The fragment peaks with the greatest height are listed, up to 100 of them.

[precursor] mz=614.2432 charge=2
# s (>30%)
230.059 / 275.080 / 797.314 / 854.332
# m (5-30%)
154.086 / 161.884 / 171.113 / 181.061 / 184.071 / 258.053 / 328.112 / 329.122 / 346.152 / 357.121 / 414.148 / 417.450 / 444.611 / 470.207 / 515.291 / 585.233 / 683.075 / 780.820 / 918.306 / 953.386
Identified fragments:
470.207 y3 +C[Carbamidomethyl]YK
585.233 y4 +D
797.314 y6 +PD
854.332 y7 +G
275.080 b2 +C[Carbamidomethyl]N
918.306 b8
258.053 b2-17
357.121 b3-17
414.148 b4-17
346.152 a3
328.112 int. PDD
Possible peptides:
#1 C[Carbamidomethyl]NVGPDDC[Carbamidomethyl]YK: 99%
Calculated mass: 1226.4696 Da
Precursor mass error: +1.8 ppm
Intensity explained: 63%
Source protein: trypsin (habp2, A0A1S3N3C0)
Measured neutral mass: 1226.472 Da
Specificity: one end was not made by the enzyme

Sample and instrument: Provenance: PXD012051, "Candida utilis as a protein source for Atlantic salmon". Sample organism: Salmo salar. Recorded for this sample: material: blood plasma. Proteolysis: trypsin. Spectrometer: Q Exactive.